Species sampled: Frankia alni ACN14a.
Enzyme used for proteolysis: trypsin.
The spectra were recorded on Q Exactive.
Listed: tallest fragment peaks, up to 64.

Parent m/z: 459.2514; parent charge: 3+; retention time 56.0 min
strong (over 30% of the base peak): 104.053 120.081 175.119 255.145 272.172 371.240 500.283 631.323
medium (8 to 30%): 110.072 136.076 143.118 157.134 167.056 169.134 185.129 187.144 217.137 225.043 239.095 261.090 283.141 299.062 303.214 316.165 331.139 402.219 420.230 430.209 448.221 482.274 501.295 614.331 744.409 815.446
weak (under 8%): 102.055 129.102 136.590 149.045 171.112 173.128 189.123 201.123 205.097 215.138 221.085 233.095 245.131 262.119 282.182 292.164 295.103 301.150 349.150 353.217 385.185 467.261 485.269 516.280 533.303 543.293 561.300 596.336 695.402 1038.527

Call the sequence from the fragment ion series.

For precursor m/z 459.2514 and charge 3+: neutral mass 1374.732 Da.

y-ion ladder, read starting at the C-terminus, from H2O plus a proton (19.018):
y1 175.119: +156.101 = R
y2 272.172: +97.053 = P
y3 371.240: +99.068 = V
y4 500.283: +129.043 = E
y5 631.323: +131.040 = M
y6 744.409: +113.086 = L/I
y7 815.446: +71.037 = A
Taking the last y ion from MH+ leaves 560.29 = a stretch of undetermined residues

Start at 1.007 (a proton) and follow the b series from the N-terminus:
b2 205.097: +204.090 = a gap (could be F + G, in either order)
b3 262.119: +57.022 = G
b4 349.150: +87.031 = S
b5 448.221: +99.071 = V
b6 561.300: +113.079 = L/I

Result: <204.090>GSVLALMEVPR, incomplete where a mass is shown. Leu and Ile weigh the same, so both are written L.

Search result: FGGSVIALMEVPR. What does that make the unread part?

204.090 = FG (calculated 204.090)
Whole peptide: calculated 1374.733 Da, measured 1374.732.

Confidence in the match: firm, 99%
What each peak is:
y1: 175.119
y2: 272.172
y2++: 136.590
y3: 371.240
y4: 500.283
y5: 631.323
y5++: 316.165
y6: 744.409
y7: 815.446
b2: 205.097
b3: 262.119
b4: 349.150
b5: 448.221
b6: 561.300
y2-NH3: 255.145
y4-H2O: 482.274
b4-H2O: 331.139
b5-H2O: 430.209
b6-H2O: 543.293
b7-H2O: 614.331
internal-IA-CO: 157.134
internal-IA: 185.129
internal-LM-CO: 217.137
internal-ME-CO: 233.095
internal-LM: 245.131
internal-ME: 261.090
internal-GGSV: 301.150
E immonium: 102.055
M immonium: 104.053
F immonium: 120.081